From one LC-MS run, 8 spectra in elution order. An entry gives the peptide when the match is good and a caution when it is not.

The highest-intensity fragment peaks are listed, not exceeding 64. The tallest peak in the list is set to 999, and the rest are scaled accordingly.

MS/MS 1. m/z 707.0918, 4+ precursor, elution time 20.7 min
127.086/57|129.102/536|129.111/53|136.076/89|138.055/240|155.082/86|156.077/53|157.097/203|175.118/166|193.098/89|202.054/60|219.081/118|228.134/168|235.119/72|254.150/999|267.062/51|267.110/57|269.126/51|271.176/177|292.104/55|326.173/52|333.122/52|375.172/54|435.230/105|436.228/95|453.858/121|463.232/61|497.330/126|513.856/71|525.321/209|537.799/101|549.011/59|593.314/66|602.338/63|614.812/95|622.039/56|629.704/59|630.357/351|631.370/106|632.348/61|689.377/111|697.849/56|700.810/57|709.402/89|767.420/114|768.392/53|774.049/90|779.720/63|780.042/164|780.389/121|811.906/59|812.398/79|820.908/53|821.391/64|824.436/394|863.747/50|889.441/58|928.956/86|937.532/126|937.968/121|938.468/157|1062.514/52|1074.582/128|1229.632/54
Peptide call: GVAM[Oxidation]NPVEHPHGGGNH[Oxidation]QHIGHPSTVAR
Certainty: likely
What each peak is: 129.10: a2 | 157.10: b2 | 175.12: y1 | 228.13: b3 | 326.17: int(PVE) | 333.12: int(AM[Oxidation]N) | 375.17: b4 | 463.23: int(PVEH) | 537.80: y10++ | 593.31: y11-NH3++ | 630.36: y6 | 767.42: y7 | 779.72: y22+++ | 811.91: y16-H2O++ | 812.40: y16-NH3++ | 820.91: y16++ | 824.44: y8 | 889.44: y17++ | 928.96: y18-H2O++ | 937.53: y9 | 937.97: y18++ | 938.47: y18++ isotope | 1062.51: y20-NH3++ | 1074.58: y10

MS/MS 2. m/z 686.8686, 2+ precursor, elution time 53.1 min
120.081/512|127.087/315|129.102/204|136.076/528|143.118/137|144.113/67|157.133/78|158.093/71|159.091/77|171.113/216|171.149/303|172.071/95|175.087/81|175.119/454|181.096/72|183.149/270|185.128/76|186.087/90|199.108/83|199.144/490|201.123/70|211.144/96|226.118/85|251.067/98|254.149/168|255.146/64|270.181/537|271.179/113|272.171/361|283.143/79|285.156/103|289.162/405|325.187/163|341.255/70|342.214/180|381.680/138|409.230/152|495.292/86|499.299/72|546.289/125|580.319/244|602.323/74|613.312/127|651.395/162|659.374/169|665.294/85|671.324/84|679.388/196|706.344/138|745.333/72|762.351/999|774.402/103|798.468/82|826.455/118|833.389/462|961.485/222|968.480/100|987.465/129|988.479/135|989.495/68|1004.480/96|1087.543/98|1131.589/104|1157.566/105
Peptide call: VVAVK[Carbamyl]APGFGDNR
Certainty: very likely
Theoretical neutral mass: 1371.7259 Da; Error: -2.4 ppm; Order taken from the database: V4-K5, G8-D11
What each peak is: 120.08: F immonium | 143.12: int(VA-CO) | 158.09: y1-NH3 | 171.11: int(VA) | 171.15: a2 | 175.12: y1 | 199.14: b2 | 226.12: int(APG) | 270.18: b3 | 289.16: y2 | 342.21: int(AVK[Carbamyl]) | 381.68: y7++ | 665.29: y6 | 762.35: y7 | 833.39: y8 | 987.47: y9-NH3 | 1157.57: y11-NH3

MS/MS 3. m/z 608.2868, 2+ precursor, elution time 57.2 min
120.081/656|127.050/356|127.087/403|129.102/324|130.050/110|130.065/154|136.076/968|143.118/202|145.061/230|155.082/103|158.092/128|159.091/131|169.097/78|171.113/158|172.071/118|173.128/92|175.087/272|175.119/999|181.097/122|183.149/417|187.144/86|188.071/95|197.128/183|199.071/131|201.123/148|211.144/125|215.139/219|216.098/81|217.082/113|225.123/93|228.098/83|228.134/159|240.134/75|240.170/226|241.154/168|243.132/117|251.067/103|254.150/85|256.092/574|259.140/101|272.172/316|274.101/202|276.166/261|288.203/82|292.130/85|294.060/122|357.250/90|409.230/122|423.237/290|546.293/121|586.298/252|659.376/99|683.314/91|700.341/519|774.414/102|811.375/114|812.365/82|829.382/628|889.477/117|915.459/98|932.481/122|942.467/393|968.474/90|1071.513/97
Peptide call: GSELQ[Deamidated]NYFTR
Certainty: near certain
Theoretical neutral mass: 1214.5568 Da; Error: +1.9 ppm; Order taken from the database: G1-S2
What each peak is: 120.08: F immonium | 127.05: b2-H2O | 136.08: Y immonium | 145.06: b2 | 158.09: y1-NH3 | 175.12: y1 | 199.07: int(SE-H2O) | 215.14: int(EL-CO) | 217.08: int(SE) | 225.12: int(EL-H2O) | 243.13: int(EL) | 256.09: b3-H2O | 259.14: y2-NH3 | 274.10: b3 | 276.17: y2 | 423.24: y3 | 586.30: y4 | 683.31: y5-NH3 | 700.34: y5 | 811.38: y6-H2O | 829.38: y6 | 942.47: y7 | 1071.51: y8

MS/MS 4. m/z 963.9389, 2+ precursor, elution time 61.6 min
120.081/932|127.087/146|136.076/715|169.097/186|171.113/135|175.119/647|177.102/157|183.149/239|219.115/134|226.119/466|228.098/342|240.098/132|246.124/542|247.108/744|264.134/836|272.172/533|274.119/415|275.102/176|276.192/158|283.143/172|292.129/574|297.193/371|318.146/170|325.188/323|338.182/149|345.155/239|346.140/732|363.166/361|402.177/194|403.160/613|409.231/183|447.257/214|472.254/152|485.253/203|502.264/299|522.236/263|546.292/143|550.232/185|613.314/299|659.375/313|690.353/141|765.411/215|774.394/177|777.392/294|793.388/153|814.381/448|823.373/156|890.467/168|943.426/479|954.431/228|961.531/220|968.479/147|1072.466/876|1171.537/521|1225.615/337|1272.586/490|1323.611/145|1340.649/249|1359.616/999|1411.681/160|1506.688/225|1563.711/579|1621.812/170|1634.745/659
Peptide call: QYAGFSTVEESNQFYR at M+1
Certainty: near certain
Theoretical neutral mass: 1924.8592 Da; Order taken from the database: Q1-Y2, S11-N12
What each peak is: 120.08: F immonium | 136.08: Y immonium | 175.12: y1 | 264.13: a2 | 274.12: b2-H2O | 275.10: b2-NH3 | 292.13: b2 | 338.18: y2 | 345.16: b3-H2O | 346.14: b3-NH3 | 363.17: b3 | 402.18: b4-H2O | 403.16: b4-NH3 | 485.25: y3 | 550.23: b5-NH3 | 613.31: y4 | 814.38: y6 | 943.43: y7 | 954.43: parent-H2O++ | 1072.47: y8 | 1171.54: y9 | 1272.59: y10 | 1359.62: y11 | 1506.69: y12 | 1563.71: y13 | 1634.75: y14

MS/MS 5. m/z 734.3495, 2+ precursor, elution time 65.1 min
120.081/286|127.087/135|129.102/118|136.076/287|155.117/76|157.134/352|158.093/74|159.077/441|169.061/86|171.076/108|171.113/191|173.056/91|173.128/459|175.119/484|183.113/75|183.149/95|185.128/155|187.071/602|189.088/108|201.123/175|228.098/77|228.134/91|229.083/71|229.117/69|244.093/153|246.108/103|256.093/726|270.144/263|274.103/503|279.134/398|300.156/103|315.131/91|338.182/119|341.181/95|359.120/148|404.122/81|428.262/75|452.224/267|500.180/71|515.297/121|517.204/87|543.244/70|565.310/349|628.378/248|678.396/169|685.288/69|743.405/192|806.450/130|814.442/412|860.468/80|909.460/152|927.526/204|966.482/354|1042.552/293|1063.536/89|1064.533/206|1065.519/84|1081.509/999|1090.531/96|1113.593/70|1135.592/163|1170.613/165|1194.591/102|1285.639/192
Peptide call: DASLN[+0.9840]GCQIINYR
Certainty: very likely
What each peak is: 136.08: Y immonium | 158.09: y1-NH3 | 159.08: a2 | 169.06: b2-H2O | 173.06: int(N[+0.9840]G) | 173.13: int(SL-CO) | 175.12: y1 | 183.11: int(SL-H2O) | 187.07: b2 | 201.12: int(SL) | 228.13: int(IN) | 229.12: int(LN[+0.9840]) | 246.11: a3 | 256.09: b3-H2O | 274.10: b3 | 338.18: y2 | 404.12: int(N[+0.9840]GCQ) | 452.22: y3 | 565.31: y4 | 678.40: y5 | 806.45: y6 | 909.46: y7 | 966.48: y8 | 1081.51: y9 | 1194.59: y10

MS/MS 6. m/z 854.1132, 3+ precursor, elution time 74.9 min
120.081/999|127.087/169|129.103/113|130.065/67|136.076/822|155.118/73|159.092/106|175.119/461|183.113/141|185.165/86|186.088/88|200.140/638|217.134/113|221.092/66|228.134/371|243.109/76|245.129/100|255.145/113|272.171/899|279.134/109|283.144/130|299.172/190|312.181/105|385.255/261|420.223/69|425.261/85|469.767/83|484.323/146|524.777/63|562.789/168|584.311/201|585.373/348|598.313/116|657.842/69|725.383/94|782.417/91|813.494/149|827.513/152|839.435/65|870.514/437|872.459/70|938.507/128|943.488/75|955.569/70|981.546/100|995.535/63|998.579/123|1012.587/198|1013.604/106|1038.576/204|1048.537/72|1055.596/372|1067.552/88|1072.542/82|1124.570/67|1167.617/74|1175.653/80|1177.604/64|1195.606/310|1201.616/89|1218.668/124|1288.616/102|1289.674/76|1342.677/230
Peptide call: FPSLSIHGVEGAFYGQGGK[Carbamyl]TVIPR
Certainty: very likely
Theoretical neutral mass: 2559.3234 Da; Error: -2.2 ppm; Order taken from the database: F1-P2, S3-H7, G18-K19
What each peak is: 120.08: F immonium | 136.08: Y immonium | 175.12: y1 | 186.09: int(GQ) | 217.13: a2 | 221.09: int(YG) | 243.11: int(GQG) | 245.13: b2 | 255.15: y2-NH3 | 272.17: y2 | 385.26: y3 | 420.22: b8++ | 484.32: y4 | 562.79: b11++ | 585.37: y5 | 598.31: b12++ | 782.42: b7 | 813.49: y7 | 839.44: b8 | 870.51: y8 | 938.51: b9 | 981.55: y9-NH3 | 998.58: y9 | 1038.58: y10-NH3 | 1055.60: y10 | 1067.55: b10 | 1124.57: b11 | 1167.62: a12 | 1177.60: b12-H2O | 1195.61: b12 | 1201.62: y11-NH3 | 1218.67: y11 | 1342.68: b13

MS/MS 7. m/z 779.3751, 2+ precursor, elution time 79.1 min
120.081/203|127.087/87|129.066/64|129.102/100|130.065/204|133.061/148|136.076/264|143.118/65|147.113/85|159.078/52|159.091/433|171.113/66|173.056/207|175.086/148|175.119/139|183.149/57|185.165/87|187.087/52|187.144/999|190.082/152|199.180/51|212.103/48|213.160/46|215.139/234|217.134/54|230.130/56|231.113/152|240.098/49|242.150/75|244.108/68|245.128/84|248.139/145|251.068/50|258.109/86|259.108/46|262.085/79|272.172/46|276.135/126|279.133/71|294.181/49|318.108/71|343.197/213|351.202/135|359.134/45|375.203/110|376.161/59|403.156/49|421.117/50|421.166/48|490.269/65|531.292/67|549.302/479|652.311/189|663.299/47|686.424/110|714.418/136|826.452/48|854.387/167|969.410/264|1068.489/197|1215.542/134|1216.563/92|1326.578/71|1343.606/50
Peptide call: TIQFVDW[+15.9949]CPTGFK
Certainty: toss-up
What each peak is: 120.08: F immonium | 129.10: y1-H2O | 147.11: y1 | 159.08: int(TG) | 159.09: W immonium | 187.14: a2 | 215.14: b2 | 242.15: int(IQ) | 248.14: int(QF-CO) | 276.14: int(QF) | 294.18: y2 | 318.11: int(DW[+15.9949]) | 343.20: b3 | 351.20: y3 | 375.20: int(QFV) | 421.12: int(DW[+15.9949]C) | 490.27: b4 | 531.29: y5-H2O | 549.30: y5 | 652.31: y6 | 663.30: y11-H2O++ | 854.39: y7 | 969.41: y8 | 1068.49: y9 | 1215.54: y10 | 1326.58: y11-NH3 | 1343.61: y11

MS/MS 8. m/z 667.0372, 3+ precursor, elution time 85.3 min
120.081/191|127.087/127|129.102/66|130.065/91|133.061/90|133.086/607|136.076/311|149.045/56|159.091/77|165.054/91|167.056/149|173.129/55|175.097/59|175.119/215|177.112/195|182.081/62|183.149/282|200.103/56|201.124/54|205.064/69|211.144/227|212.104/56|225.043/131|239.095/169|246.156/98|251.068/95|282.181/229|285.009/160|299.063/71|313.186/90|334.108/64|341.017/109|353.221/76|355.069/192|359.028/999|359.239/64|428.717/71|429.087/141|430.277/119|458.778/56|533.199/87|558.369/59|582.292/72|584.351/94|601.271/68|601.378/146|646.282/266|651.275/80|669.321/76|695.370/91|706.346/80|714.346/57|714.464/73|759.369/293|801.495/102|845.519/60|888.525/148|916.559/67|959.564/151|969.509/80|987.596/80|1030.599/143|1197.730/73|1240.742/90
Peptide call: M[Oxidation]GEAQLLPLAASSIK[Carbamyl]AIAR
Certainty: very likely
Theoretical neutral mass: 1998.0932 Da; Error: -1.7 ppm; Order taken from the database: M1-G2, A4-Q5, P8-L9
What each peak is: 175.12: y1 | 205.06: b2 | 246.16: y2 | 282.18: int(PLA) | 313.19: int(AQL) | 334.11: b3 | 353.22: int(PLAA) | 359.24: y3 | 430.28: y4 | 533.20: b5 | 582.29: b6-CH4SO | 584.35: y5-NH3 | 601.38: y5 | 646.28: b6 | 695.37: b7-CH4SO | 714.46: y6 | 759.37: b7 | 801.50: y7 | 888.53: y8 | 959.56: y9 | 969.51: b9 | 1030.60: y10 | 1240.74: y12

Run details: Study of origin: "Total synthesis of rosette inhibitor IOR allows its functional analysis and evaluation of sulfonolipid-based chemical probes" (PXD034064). Photoaffinity probe (7.5 µM) labelling with UV crosslinking, then click chemistry to biotin-TAMRA. Streptavidin enrichment with on-bead trypsin/Lys-C digestion, or in-gel digestion. Nano-LC on a 50 cm C18 column, DDA on Q Exactive Plus/HF. The proteins had been digested by trypsin.